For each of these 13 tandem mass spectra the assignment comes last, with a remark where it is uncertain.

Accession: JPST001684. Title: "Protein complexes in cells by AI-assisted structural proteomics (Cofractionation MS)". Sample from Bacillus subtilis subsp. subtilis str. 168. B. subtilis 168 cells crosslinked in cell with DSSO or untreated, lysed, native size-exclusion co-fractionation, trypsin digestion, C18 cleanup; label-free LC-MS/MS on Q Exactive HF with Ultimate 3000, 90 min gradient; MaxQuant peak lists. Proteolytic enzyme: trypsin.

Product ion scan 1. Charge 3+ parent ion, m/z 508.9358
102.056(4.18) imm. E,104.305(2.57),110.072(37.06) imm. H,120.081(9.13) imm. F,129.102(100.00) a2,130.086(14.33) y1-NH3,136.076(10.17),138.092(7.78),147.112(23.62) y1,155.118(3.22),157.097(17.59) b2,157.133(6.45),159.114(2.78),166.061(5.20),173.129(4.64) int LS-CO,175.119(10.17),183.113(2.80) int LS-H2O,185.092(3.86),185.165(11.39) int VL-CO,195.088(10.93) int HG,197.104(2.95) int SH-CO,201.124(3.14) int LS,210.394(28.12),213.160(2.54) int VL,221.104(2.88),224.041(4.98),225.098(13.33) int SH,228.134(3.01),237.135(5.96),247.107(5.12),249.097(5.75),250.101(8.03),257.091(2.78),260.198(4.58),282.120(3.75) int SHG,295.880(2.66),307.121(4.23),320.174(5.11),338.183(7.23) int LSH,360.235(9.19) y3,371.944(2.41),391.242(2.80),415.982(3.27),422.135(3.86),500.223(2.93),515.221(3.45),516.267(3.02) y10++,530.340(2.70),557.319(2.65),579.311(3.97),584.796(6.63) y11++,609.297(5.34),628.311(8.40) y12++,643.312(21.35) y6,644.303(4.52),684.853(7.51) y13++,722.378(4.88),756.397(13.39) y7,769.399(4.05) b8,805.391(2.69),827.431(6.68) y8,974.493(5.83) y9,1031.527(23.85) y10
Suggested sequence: GVLSHGFALD[Dehydrated]GEGRK (prob. 0.65); alternatively GVLSHGFALDGE[Dehydrated]GRK (prob. 0.25)
Same sequence; the site is what is uncertain.

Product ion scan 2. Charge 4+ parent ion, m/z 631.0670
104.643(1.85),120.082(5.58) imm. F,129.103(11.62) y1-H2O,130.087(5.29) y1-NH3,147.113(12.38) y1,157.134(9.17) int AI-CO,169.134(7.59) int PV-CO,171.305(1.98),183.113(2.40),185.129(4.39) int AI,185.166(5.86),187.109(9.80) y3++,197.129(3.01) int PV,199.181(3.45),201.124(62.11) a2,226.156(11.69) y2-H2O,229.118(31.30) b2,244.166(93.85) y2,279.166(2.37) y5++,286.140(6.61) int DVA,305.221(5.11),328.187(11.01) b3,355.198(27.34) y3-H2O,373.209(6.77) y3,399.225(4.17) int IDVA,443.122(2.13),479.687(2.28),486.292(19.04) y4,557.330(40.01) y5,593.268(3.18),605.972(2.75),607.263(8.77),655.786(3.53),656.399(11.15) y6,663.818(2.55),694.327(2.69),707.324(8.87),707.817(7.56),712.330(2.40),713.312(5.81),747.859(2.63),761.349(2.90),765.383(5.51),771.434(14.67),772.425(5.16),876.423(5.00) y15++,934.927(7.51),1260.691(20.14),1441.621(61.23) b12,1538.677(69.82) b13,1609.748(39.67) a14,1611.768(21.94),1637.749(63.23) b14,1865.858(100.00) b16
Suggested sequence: DLVILESMEFPEPVIDVAIEPK, carrying a calcium ion in place of two protons (+37.947 Da) at an undetermined site (prob. 0.90)

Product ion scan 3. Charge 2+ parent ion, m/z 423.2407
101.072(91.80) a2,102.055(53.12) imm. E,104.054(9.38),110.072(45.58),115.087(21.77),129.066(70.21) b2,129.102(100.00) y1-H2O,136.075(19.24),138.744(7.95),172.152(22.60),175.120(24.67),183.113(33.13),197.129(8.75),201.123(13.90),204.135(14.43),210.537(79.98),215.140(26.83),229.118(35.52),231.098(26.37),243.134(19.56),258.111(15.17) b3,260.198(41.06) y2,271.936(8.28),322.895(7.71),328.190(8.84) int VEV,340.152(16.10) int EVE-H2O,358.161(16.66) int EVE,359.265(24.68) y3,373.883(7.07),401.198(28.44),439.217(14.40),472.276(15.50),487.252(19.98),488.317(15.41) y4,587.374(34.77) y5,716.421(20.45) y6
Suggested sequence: GAEVEVLK at M+1 (prob. 0.90)
Chemical formula: C37H65N9O13
Bonds covered: 5 of 7

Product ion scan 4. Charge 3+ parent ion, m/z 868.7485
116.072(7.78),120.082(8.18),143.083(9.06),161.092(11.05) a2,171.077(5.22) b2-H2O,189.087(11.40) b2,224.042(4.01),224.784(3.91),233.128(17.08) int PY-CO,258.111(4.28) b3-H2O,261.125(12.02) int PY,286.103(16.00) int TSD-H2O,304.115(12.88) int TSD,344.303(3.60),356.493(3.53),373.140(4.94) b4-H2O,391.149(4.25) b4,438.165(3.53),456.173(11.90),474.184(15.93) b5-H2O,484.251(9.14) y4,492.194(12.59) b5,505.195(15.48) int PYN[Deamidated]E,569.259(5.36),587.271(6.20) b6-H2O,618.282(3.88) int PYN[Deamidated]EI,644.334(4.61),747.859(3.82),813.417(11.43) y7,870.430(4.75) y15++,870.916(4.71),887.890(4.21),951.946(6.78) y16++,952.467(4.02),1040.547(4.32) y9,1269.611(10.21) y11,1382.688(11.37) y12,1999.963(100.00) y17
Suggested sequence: STSDTIPYN[Deamidated]EILNDNISLEHEAK (prob. 0.95)
Chemical formula: C111H174N28O44
Bonds covered: 11 of 22
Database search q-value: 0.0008

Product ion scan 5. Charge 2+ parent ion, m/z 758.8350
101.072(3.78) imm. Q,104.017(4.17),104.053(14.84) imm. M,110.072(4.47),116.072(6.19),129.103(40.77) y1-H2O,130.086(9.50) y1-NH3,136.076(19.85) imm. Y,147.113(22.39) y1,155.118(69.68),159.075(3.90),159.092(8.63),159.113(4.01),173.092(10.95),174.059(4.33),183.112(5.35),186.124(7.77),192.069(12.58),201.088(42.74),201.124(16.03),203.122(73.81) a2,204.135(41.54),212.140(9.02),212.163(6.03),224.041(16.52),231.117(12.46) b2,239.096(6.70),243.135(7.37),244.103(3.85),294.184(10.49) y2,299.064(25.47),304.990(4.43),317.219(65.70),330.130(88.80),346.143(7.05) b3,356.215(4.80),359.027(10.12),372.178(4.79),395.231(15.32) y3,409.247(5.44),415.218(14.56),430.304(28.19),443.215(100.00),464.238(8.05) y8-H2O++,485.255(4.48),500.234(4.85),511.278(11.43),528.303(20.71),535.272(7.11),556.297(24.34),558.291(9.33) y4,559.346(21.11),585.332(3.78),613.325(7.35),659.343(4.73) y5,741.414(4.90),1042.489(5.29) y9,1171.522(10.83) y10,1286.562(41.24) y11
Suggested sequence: VMDEN[Ammonia-loss]SAQTYTFK (prob. 0.50); alternatively VMDENSAQ[Ammonia-loss]TYTFK (prob. 0.20); alternatively something unlisted (prob. 0.30)
Same sequence; the site is what is uncertain.

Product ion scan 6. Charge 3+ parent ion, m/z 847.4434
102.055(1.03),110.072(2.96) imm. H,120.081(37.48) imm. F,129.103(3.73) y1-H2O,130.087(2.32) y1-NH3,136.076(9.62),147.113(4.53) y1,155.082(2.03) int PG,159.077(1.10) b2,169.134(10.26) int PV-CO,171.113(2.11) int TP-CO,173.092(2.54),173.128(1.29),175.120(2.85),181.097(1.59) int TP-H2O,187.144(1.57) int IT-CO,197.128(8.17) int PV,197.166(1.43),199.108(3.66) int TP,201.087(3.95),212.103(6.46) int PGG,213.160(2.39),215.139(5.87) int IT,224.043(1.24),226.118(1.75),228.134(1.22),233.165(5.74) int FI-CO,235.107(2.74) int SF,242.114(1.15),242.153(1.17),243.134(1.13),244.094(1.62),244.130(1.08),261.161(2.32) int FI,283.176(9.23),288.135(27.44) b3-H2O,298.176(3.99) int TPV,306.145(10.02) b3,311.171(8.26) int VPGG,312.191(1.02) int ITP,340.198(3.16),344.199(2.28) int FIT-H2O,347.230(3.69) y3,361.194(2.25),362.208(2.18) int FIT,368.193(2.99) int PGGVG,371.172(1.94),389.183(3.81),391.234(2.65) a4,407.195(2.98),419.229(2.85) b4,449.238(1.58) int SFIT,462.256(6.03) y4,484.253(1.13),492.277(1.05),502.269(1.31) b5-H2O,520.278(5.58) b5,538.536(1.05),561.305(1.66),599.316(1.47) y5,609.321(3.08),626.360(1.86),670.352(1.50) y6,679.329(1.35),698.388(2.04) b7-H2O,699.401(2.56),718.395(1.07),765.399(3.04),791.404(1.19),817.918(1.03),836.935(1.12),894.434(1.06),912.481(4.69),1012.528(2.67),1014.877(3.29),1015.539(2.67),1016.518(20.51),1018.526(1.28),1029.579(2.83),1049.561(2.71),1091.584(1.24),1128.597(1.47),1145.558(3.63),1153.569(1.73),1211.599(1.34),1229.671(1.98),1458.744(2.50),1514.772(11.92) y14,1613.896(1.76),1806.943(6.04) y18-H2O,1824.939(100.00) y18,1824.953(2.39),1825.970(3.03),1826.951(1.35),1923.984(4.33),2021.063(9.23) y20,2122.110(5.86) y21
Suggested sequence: ASFITPVPGGVGPMTITMLAHN[Deamidated]TVK (prob. 0.99)
Chemical formula: C114H186N28O33S2
Bonds covered: 11 of 24
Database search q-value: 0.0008

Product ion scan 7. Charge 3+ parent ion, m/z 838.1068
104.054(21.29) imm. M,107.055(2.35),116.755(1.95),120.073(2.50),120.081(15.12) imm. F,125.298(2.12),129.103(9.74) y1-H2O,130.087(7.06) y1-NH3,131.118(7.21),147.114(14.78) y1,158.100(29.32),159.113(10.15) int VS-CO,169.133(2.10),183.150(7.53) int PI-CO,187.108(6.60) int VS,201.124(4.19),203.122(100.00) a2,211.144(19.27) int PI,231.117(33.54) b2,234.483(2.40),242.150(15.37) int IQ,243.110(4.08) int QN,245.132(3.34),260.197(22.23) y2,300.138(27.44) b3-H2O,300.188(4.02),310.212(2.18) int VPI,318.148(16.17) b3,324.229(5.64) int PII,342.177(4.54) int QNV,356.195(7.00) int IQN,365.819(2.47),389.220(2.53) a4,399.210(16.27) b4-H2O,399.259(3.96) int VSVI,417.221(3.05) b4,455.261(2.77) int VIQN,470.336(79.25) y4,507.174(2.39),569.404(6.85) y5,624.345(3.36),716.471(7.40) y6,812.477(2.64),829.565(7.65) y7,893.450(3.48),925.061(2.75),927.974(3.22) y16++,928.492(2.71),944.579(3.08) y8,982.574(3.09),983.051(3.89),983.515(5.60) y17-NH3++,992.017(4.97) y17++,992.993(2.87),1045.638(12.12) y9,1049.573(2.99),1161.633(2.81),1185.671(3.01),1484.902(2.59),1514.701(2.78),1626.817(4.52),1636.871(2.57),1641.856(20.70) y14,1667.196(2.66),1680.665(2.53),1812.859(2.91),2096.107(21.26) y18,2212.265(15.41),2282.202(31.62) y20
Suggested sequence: MVSVIQNVPTNFDTDLFVPIIK, carrying a sodium ion in place of a proton (+21.982 Da) at an undetermined site (prob. 0.90)

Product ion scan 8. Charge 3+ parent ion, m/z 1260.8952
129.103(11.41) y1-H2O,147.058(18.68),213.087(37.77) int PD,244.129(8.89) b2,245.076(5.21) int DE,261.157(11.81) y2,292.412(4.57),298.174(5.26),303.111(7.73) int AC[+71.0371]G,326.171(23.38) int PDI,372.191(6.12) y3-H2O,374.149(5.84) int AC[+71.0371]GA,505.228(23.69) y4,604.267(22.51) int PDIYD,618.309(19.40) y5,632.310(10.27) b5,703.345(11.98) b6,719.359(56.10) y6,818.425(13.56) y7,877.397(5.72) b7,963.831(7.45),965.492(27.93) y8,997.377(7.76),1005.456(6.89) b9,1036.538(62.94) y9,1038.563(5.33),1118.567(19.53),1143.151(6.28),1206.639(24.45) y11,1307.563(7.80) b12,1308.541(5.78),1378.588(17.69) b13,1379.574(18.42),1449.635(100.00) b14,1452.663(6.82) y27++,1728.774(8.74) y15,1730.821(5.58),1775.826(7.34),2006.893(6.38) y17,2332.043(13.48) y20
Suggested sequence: KDTC[+71.0371]IAC[+71.0371]GAC[+71.0371]GAAAPDIYDYDDEGIAFVTLDENK (prob. 0.90)

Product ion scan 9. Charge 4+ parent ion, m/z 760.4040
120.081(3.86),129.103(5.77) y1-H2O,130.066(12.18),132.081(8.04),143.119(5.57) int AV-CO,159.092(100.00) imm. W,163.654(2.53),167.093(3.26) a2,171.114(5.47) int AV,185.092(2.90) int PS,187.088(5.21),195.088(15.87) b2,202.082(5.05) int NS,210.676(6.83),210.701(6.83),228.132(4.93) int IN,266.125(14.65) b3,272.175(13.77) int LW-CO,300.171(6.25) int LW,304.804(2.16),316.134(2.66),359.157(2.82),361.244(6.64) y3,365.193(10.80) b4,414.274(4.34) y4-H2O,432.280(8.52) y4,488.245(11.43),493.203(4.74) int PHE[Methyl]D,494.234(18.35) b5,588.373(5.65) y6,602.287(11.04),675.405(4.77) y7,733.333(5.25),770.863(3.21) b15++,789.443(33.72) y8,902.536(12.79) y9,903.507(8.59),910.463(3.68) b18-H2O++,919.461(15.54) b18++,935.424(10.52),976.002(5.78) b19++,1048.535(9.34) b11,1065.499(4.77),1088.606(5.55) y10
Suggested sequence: GHAVEPSASLVPHE[Methyl]DPSLLWINSGVATLK (prob. 0.50); alternatively GHAVEPSASLVPHED[Methyl]PSLLWINSGVATLK (prob. 0.35); alternatively something unlisted (prob. 0.15)
Same sequence; the site is what is uncertain.

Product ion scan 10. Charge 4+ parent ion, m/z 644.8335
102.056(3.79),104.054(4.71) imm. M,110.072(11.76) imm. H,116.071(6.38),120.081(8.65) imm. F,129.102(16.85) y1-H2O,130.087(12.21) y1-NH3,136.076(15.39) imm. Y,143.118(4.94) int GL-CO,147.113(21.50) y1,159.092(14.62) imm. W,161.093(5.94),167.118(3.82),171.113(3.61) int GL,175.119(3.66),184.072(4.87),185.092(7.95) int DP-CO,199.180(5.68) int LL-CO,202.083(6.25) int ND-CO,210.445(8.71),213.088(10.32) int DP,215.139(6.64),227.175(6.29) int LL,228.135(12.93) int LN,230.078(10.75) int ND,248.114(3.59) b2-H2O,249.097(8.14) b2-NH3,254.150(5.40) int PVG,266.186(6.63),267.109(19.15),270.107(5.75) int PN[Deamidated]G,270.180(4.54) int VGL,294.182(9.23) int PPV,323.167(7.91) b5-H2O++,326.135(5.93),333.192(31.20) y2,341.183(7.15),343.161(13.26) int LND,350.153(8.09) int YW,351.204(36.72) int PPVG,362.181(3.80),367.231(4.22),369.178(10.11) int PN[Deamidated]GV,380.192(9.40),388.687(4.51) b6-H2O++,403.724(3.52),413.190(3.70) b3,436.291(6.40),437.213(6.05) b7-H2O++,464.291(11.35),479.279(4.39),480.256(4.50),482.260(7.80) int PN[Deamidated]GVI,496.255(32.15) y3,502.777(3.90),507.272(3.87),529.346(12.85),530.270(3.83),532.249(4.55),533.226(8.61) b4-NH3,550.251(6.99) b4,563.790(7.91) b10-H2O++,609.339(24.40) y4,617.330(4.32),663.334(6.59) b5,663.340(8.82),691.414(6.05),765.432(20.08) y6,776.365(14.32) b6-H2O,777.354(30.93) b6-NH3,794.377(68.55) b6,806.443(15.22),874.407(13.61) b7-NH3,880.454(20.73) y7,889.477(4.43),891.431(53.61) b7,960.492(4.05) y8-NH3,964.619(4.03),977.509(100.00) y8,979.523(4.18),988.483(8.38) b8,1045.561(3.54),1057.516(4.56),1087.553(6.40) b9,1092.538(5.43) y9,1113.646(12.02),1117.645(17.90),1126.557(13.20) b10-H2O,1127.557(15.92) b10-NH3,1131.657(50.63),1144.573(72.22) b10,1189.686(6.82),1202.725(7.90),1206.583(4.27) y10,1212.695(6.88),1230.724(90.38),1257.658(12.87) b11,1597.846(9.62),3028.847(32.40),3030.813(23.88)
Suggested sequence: QHFHIMPPVGLLNDPN[Deamidated]GVIYWK (prob. 0.99)
Chemical formula: C122H178N30O30S
Bonds covered: 18 of 21
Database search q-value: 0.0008

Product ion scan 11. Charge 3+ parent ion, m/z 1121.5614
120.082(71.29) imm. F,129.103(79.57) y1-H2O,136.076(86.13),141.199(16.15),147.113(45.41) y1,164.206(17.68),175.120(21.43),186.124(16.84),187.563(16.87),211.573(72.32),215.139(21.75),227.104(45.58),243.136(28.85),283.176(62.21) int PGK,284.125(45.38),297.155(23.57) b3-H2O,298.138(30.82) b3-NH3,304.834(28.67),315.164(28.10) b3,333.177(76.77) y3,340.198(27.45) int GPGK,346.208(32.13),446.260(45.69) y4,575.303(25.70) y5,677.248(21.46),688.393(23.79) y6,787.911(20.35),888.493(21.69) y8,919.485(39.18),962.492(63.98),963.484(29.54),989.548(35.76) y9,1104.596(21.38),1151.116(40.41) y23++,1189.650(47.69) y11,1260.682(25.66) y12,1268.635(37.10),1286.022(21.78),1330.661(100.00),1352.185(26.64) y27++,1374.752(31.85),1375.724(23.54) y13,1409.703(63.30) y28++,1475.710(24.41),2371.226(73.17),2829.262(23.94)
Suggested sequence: INSVMDETTAGPGKPFGEGVN[Deamidated]ASLTSLLELGEK (prob. 0.75); alternatively something unlisted (prob. 0.25)

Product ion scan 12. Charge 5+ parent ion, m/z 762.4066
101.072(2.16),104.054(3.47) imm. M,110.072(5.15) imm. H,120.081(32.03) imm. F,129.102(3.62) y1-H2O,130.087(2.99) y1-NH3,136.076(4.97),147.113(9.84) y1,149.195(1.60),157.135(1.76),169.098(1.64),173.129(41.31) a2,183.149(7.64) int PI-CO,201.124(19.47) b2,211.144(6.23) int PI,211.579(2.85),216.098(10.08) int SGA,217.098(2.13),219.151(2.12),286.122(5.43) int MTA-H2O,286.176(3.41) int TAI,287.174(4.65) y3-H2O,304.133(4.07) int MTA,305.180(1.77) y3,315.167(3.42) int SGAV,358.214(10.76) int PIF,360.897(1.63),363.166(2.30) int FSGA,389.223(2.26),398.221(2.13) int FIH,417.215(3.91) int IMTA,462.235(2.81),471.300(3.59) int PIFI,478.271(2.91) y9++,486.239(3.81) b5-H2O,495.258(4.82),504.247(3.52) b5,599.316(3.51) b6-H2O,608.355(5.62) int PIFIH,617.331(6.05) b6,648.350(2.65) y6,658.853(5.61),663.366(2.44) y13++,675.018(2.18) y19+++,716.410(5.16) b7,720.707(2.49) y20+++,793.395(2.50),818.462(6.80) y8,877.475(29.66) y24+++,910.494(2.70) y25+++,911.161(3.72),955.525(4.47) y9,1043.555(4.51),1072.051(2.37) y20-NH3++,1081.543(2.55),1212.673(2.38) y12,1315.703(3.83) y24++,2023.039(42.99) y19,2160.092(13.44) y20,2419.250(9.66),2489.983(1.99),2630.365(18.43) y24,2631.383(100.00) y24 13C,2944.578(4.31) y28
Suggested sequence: SIMTAIVFSGAVPIFIHPEIDNELGISHGITLESAK at M+1 (prob. 0.90)
Chemical formula: C173H276N42O52S
Bonds covered: 16 of 35
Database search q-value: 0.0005

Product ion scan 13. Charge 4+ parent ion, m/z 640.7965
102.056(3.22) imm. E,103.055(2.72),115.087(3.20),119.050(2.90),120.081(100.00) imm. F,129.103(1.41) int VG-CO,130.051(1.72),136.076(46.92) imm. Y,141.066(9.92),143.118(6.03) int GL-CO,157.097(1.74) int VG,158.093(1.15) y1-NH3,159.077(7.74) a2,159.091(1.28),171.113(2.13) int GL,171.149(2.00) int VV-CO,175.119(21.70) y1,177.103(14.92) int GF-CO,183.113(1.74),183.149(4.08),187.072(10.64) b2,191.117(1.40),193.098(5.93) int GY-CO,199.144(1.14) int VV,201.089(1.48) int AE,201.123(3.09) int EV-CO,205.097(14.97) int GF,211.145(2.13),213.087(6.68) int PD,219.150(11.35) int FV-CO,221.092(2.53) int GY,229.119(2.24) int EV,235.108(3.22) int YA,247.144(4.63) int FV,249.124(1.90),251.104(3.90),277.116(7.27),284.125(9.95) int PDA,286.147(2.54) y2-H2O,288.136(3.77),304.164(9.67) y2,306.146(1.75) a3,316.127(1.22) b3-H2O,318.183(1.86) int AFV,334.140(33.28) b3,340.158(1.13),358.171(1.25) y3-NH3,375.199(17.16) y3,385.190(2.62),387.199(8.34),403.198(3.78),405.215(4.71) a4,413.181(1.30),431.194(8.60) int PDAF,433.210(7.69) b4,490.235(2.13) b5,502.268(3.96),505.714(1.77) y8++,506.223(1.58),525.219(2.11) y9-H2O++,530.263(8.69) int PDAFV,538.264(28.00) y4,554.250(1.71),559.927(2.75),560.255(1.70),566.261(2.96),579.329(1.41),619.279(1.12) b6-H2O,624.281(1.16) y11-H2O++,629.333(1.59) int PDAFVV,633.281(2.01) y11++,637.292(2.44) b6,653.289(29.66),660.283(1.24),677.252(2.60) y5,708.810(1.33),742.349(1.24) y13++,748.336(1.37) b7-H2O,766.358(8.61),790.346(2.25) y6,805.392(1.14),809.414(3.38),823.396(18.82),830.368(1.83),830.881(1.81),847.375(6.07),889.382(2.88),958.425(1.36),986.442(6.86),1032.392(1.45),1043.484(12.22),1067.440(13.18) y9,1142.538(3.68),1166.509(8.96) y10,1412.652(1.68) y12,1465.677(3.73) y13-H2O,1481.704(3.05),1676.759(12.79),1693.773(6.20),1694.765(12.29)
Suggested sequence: ADFVGFEVPDAFVVGYGLDYAER, carrying an aluminium ion in place of three protons (+23.958 Da) at an undetermined site (prob. 0.90)